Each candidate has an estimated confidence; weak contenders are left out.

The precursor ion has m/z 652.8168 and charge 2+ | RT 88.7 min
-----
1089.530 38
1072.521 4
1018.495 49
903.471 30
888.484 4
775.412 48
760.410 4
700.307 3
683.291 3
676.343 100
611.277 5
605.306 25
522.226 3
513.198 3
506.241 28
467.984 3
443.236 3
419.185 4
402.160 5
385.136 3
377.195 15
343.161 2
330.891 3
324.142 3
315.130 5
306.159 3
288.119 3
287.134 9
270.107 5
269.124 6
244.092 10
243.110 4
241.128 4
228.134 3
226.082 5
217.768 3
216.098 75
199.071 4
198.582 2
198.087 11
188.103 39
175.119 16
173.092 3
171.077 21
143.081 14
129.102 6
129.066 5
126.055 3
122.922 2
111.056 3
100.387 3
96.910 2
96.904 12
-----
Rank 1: NTADQVAVEAMR
ID confidence: 0.99
Competing matches: none found
Modified residues: none
Chemical formula: C52H89N17O20S
Precursor error: -0.0 ppm
Share of listed intensity explained: 82%
Cleavages seen: 10 of 11
Precursor neutral mass: 1303.619 Da
Residues the ladder does not order: N1-T2
Peak labels: [(173.092, "int TA"), (175.119, "y1+"), (188.103, "a2+"), (198.087, "b2-H2O+"), (199.071, "b2-NH3+"), (216.098, "b2+"), (228.134, "int QV"), (244.092, "int DQ"), (269.124, "b3-H2O+"), (270.107, "b3-NH3+"), (287.134, "b3+"), (288.119, "int TAD"), (306.159, "y2+"), (315.130, "int ADQ"), (343.161, "int DQV"), (377.195, "y3+"), (385.136, "b4-NH3+"), (402.160, "b4+"), (443.236, "y8-H2O++"), (506.241, "y4+"), (513.198, "b5-NH3+"), (605.306, "y5+"), (611.277, "b6-H2O+"), (676.343, "y6+"), (683.291, "b7-NH3+"), (775.412, "y7+"), (903.471, "y8+"), (1018.495, "y9+"), (1089.530, "y10+")]

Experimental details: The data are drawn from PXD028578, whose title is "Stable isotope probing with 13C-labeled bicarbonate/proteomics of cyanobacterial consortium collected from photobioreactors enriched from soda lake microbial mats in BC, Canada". Digestion was done with trypsin. Fragmentation was carried out by HCD, with Q Exactive as the instrument.